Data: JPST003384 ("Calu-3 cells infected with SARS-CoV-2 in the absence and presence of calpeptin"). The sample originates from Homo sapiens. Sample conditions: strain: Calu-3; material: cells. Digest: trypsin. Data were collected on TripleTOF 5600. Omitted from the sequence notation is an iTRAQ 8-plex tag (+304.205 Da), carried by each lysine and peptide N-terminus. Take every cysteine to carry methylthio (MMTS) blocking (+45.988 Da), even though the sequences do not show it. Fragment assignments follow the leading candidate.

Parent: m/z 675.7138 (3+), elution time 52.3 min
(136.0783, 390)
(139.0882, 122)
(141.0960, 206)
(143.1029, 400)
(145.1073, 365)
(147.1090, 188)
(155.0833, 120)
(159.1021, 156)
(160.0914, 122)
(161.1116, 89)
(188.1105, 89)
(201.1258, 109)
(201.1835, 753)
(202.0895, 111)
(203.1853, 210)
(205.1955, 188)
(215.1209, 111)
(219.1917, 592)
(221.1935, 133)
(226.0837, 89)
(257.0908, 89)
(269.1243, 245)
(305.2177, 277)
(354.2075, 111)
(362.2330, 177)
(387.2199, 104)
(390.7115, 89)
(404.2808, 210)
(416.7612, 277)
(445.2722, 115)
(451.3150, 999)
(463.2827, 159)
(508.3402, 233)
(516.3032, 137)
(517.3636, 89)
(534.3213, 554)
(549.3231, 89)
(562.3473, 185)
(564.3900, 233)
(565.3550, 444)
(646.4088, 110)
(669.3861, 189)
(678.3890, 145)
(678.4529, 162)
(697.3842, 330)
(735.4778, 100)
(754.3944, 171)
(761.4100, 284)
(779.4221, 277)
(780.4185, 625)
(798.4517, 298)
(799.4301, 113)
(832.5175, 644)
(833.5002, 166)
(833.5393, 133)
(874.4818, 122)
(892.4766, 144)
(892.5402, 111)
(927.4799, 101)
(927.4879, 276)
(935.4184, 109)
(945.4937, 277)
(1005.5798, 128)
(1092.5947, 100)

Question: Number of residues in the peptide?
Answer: Number of residues: 13.

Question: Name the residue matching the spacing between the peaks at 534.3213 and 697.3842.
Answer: Measured gap 163.0629 versus residue mass 163.0633: a match to tyrosine (Y).

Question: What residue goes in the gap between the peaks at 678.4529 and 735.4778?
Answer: Measured gap 57.0249 versus residue mass 57.0215: a match to glycine (G).

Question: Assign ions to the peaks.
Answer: 451.3150 y1 +K, 678.4529 y3 +NL, 735.4778 y4 +G, 832.5175 y5 +P, 416.7612 y5(2+), 362.2330 b1 +G, 463.2827 b2 +T, 534.3213 b3 +A, 697.3842 b4 +Y, 945.4937 b6 +TF, 445.2722 b2-H2O, 516.3032 b3-H2O, 780.4185 b5-H2O, 927.4879 b6-H2O, 669.3861 a4, 269.1243 int. PGN, 136.0783 imm Y

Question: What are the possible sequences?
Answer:
  GTAYTFFTPGNLK: firm

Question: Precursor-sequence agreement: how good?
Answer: The error is +0.2 ppm relative to the theoretical m/z of 675.7137.

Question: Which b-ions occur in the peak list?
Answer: b1, b2, b3, b4 and b6.

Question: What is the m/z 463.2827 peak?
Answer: Peak m/z 463.2827 -> b2: the first 2 residues (GT), charge 1+.